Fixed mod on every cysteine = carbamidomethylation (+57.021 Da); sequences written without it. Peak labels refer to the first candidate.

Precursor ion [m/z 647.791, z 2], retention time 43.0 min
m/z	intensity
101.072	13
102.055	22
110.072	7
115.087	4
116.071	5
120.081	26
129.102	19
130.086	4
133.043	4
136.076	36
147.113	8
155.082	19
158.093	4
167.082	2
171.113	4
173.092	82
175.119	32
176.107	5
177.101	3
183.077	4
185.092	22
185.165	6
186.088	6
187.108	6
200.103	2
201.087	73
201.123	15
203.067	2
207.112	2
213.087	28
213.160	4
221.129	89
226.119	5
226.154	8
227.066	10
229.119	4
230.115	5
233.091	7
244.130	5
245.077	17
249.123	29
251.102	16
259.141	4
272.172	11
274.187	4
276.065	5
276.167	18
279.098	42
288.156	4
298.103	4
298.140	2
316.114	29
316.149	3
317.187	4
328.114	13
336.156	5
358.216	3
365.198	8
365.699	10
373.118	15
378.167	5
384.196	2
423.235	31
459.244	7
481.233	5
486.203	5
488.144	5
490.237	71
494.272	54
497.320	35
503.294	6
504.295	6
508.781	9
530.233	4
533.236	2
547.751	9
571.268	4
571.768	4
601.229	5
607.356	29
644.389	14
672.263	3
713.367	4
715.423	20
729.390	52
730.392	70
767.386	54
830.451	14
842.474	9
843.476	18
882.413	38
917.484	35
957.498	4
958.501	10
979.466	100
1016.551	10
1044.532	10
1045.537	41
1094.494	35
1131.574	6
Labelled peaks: 175.119 [y1]; 276.167 [y2]; 423.235 [y3]; 494.272 [y4]; 607.356 [y5]; 767.386 [y6]; 384.196 [y6++]; 882.413 [y7]; 979.466 [y8]; 490.237 [y8++]; 1094.494 [y9]; 547.751 [y9++]; 201.087 [b2]; 316.114 [b3]; 158.093 [y1-NH3]; 259.141 [y2-NH3]; 481.233 [y8-H2O++]; 183.077 [b2-H2O]; 298.103 [b3-H2O]; 173.092 [a2]; 185.092 [internal DP-CO]; 213.087 [internal DP]; 221.129 [internal FT-CO]; 227.066 [internal ED-H2O]; 245.077 [internal ED]; 249.123 [internal FT]; 276.065 [internal DC]; 328.114 [internal DPD]; 373.118 [internal PDC]; 486.203 [internal PDCL]; 488.144 [internal DPDC]; 102.055 [immonium E]; 120.081 [immonium F]; 133.043 [immonium C(cam)]
Suggested sequence: AEDPDCLAFTR - confident, 99%
Mods: only the fixed ones
Molecular formula: C54H83N15O20S
Theoretical neutral mass: 1293.5660 Da
Matched intensity: 57%
Bond coverage: 9 of 10
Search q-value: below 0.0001
Species: Myxococcus xanthus
Precursor neutral mass: 1293.567 Da
Stretches of unproven order: A1-E2
Probably co-isolated: YDVSDAFPKPR/2 at m/z 647.83, with 272.172 [y2]; 279.098 [b2]; 378.167 [b3]; 497.320 [y4]; 644.389 [y5]; 715.423 [y6]; 830.451 [y7]; 917.484 [y8]; 1016.551 [y9]; 1131.574 [y10]

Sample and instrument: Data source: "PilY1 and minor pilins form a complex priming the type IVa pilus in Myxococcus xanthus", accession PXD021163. Material from Myxococcus xanthus DK 1622 was analysed. Recorded for this sample: strain: DK1622 derivative. Protease used: trypsin. Measured on Q Exactive.